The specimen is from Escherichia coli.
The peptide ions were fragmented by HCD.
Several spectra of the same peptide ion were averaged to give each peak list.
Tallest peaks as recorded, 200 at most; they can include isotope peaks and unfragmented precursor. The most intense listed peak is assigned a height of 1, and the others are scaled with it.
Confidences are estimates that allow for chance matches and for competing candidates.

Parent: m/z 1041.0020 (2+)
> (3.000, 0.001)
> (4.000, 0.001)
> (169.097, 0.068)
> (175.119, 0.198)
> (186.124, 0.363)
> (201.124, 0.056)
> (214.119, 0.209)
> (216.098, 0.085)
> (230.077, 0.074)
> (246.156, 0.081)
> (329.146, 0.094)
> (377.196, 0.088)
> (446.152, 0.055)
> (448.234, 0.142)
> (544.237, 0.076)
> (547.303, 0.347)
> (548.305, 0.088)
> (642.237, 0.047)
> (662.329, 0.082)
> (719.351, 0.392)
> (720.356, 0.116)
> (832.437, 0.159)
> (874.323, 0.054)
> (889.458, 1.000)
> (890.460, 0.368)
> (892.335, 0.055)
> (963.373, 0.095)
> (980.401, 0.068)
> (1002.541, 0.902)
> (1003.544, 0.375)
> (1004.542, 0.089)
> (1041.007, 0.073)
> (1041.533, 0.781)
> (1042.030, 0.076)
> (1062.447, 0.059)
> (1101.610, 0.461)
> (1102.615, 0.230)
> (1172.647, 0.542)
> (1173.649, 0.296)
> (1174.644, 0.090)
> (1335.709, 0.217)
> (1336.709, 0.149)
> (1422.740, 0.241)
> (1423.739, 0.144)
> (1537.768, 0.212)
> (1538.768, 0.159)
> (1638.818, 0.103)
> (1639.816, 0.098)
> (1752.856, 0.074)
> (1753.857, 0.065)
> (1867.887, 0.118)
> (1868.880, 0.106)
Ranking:
  NVDNTDSYAVLGLGDVAMAR | 99%
Modifications: none
Calculated mass: 2079.9895 Da
Cleavages seen: 18 of 19
Residues whose order the peaks leave open: N1-V2
Fragment assignments: y1 (175.119), y2 (246.156), y3 (377.196), y4 (448.234), y5 (547.303), y6 (662.329), y7 (719.351), y8 (832.437), y9 (889.458), y10 (1002.541), y11 (1101.610), y12 (1172.647), y13 (1335.709), y14 (1422.740), y15 (1537.768), y16 (1638.818), y17 (1752.856), y18 (1867.887), b2 (214.119), b3 (329.146), b5 (544.237), b9 (980.401), b6-NH3 (642.237), b8-NH3 (892.335), b9-NH3 (963.373), b10-NH3 (1062.447), a2 (186.124), p^2+ (1041.007), int. NT (216.098), int. DN (230.077), int. DNTD (446.152), y5 M+1 (548.305), y7 M+1 (720.356), y9 M+1 (890.460), y10 M+1 (1003.544), y10 M+2 (1004.542), y11 M+1 (1102.615), y12 M+1 (1173.649), y12 M+2 (1174.644), y13 M+1 (1336.709), y14 M+1 (1423.739), y15 M+1 (1538.768), y16 M+1 (1639.816), y17 M+1 (1753.857), y18 M+1 (1868.880)